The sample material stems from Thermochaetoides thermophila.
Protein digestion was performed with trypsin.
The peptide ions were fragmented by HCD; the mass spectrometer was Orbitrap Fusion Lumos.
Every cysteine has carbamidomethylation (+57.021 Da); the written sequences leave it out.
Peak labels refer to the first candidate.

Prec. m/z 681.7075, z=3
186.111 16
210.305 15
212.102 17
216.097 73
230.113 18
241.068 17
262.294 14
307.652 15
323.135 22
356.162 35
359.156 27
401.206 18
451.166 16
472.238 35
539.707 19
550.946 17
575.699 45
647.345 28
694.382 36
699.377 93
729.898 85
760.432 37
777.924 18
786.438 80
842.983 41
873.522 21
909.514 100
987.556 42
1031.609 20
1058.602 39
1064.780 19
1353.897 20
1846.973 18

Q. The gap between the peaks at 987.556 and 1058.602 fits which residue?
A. The peaks are 71.046 apart, matching alanine (A) with residue mass 71.037.

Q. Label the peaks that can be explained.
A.
y5+ 647.345
y6+ +I 760.432
y7+ +L 873.522
y8+ +N 987.556
y9+ +A 1058.602
y12++ +SEL 694.382
y13++ +A 729.898
y14++ +L 786.438
y15++ +L 842.983
b3+ +[Acetyl]-TSQ 359.156
b4+ +L 472.238
y14-NH3++ 777.924
int. SQ 216.097
int. LASE 401.206

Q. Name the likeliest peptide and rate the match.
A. [Acetyl]-TSQLLASELANLIQESKR [firm, 99%]

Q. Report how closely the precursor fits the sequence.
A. The deviation from the calculated m/z of 681.7075 is -0.1 ppm.

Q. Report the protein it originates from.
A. Endosomal peripheral membrane protein (CTHT_0041720, G0SAB9, Chaetomium thermophilum), residues 2 to 19.

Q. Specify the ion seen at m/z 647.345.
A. The ion y5+ accounts for m/z 647.345: the last 5 residues (QESKR), charge 1+.